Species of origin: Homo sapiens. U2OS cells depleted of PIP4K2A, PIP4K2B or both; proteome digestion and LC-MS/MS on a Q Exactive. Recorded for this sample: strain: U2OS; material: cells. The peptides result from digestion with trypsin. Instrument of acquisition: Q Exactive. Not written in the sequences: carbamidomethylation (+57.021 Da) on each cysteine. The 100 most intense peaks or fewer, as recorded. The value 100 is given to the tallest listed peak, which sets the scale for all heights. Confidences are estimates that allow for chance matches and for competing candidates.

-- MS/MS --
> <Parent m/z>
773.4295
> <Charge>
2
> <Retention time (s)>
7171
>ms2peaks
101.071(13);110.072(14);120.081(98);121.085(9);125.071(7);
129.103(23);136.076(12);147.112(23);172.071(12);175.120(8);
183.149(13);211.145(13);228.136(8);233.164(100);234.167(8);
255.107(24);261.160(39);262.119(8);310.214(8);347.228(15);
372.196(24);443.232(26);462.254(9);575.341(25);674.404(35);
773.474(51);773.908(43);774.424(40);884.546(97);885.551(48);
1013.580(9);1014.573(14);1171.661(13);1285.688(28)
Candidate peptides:
- LFNGTEPIVLDSLK (secure)
Calculated mass: 1544.8450 Da
Organism: Homo sapiens
Observed mass: 1544.844 Da
Fragment matches:
147.112	y1+
347.228	y3+
462.254	y4+
575.341	y5+
674.404	y6+
884.546	y8+
1013.580	y9+
1171.661	y11+
1285.688	y12+
261.160	b2+
129.103	y1-H2O+
233.164	a2+
172.071	int. NG
183.149	int. PI-CO
211.145	int. PI
262.119	int. FN
310.214	int. PIV
120.081	imm F
121.085	imm F M+1
234.167	a2+ M+1
885.551	y8+ M+1